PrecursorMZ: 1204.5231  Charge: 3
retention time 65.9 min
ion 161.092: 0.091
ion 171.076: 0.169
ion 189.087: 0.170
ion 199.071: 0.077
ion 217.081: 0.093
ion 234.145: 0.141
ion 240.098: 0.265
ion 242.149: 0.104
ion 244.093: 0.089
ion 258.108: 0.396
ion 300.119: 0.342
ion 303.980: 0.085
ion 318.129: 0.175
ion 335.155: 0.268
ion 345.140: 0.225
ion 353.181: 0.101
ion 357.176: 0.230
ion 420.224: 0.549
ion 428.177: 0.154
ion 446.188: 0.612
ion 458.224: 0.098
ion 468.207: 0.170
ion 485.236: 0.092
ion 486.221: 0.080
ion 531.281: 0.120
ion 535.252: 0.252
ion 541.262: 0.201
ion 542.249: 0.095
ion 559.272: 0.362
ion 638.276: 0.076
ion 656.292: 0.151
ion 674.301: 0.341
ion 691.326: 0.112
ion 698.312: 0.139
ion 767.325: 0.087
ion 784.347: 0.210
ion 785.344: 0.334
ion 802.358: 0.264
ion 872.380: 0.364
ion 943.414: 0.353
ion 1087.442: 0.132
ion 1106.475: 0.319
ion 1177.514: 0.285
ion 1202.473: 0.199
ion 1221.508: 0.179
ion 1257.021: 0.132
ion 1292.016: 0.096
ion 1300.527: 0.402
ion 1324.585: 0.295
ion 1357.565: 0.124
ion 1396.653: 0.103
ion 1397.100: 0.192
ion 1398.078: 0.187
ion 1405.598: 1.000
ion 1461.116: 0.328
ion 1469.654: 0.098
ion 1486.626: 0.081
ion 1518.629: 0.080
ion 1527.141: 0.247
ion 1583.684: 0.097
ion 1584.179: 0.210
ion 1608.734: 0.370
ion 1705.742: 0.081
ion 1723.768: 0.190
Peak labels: 161.092 a2 | 171.076 b2-H2O | 189.087 b2 | 199.071 SE-H2O internal | 217.081 SE internal | 234.145 y2 | 240.098 EQ-H2O internal | 242.149 QL internal | 244.093 DQ internal | 258.108 EQ internal | 300.119 b3-H2O | 318.129 b3 | 345.140 SEQ internal | 357.176 QLD internal | 420.224 y3 | 428.177 b4-H2O | 446.188 b4 | 458.224 SEQL internal | 485.236 QLDQ internal | 486.221 EQLD internal | 531.281 a5 | 535.252 y4 | 541.262 b5-H2O | 542.249 b5-NH3 | 559.272 b5 | 656.292 b6-H2O | 674.301 b6 | 698.312 y5 | 784.347 b7-H2O | 785.344 y6 | 802.358 b7 | 872.380 y7 | 943.414 y8 | 1106.475 y9 | 1177.514 y10 | 1221.508 y20^2 | 1257.021 y21^2 | 1292.016 y22-NH3^2 | 1300.527 y22^2 | 1324.585 y11 | 1397.100 y24-NH3^2 | 1405.598 y24^2 | 1461.116 y25-NH3^2 | 1518.629 y26-NH3^2 | 1527.141 y26^2 | 1583.684 y27^2 | 1584.179 y27^2 iso1 | 1608.734 y14 | 1705.742 y15-H2O | 1723.768 y15
Candidate: TSEQLDQPISAC(+57.02)C(+57.02)FNHN(+0.98)GNIFAYASSYDWSK (prob. 95%)
Share of listed intensity explained: 87%
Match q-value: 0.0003
Order not fixed by the main ion series: T1-S2, P8-I9, C12-H16, G18-I20, S30-K31

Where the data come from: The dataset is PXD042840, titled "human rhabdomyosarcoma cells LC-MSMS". The sample was sourced from Homo sapiens. Conditions of this sample: strain: RD cell line; EV-A71 strain H; material: cells; medium: DMEM with 2% FBS; treatment: EV-A71 infection + Pien Tze Huang; dose: 20 µg/mL Pien Tze Huang; MOI 0.01; time: 24 h. The proteins underwent trypsin digestion. MS2 spectra: HCD, acquired on Q Exactive HF.